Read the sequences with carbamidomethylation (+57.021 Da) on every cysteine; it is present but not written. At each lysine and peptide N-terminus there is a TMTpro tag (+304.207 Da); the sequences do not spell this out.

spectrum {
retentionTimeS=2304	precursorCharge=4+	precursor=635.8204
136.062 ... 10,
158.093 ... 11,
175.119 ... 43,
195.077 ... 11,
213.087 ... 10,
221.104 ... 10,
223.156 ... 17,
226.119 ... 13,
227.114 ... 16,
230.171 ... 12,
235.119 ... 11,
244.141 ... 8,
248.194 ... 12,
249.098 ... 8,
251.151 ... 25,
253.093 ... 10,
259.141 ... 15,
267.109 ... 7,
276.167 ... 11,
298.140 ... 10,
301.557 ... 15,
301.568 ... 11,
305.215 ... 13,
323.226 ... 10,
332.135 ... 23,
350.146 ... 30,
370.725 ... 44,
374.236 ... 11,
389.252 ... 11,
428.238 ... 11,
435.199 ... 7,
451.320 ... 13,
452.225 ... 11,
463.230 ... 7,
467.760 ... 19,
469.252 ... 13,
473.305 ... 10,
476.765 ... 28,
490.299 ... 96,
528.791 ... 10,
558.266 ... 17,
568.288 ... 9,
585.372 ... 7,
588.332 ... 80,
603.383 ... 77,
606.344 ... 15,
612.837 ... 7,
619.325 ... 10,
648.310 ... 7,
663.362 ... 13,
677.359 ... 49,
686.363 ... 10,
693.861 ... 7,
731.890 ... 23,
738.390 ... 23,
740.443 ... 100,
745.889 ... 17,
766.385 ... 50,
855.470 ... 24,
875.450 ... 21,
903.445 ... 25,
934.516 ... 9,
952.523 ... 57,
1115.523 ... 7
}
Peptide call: S[Phospho]VDSRPQPAEHPDHLTITR
P(correct): 90%
Could also be: SVDS[Phospho]RPQPAEHPDHLTITR (prob. 10%)
Modifications: phosphorylation on S1
Bond coverage: 9 of 18
Observed mass: 2539.252 Da
Order not shown by the fragments: S1-Q7, P8-H11
Ions assigned for the first candidate:
740.44,y(6)+
490.30,y(4)+
588.33,b(3)-H3PO4+
603.38,y(5)+
952.52,y(8)+
677.36,b(10)-H3PO4++
370.73,y(6)++
175.12,y(1)+
350.15,internal HPD
476.77,y(8)++
251.15,internal HL
855.47,y(7)+
467.76,y(8)-H2O++
745.89,b(11)-H3PO4++
223.16,internal HL-CO
259.14,y(2)-NH3+
469.25,internal SRPQ
226.12,internal PQ
305.22,whole tag
389.25,y(3)+
235.12,internal HP
276.17,y(2)+
428.24,y(7)++
158.09,y(1)-NH3+
298.14,internal PAE
253.09,internal DH
528.79,b(7)-H3PO4++
213.09,internal PD
473.31,b(2)-H3PO4+
934.52,y(8)-H2O+
249.10,internal EH-H2O
244.14,internal SR
693.86,y(12)++
585.37,y(5)-H2O+
612.84,b(9)-H3PO4++
435.20,internal PAEH
463.23,internal PDHL
267.11,internal EH

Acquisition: The material is from Mus musculus. Sample details: material: brain. Digestion: trypsin. Instrument used: Q Exactive HF. Fragmentation used: HCD.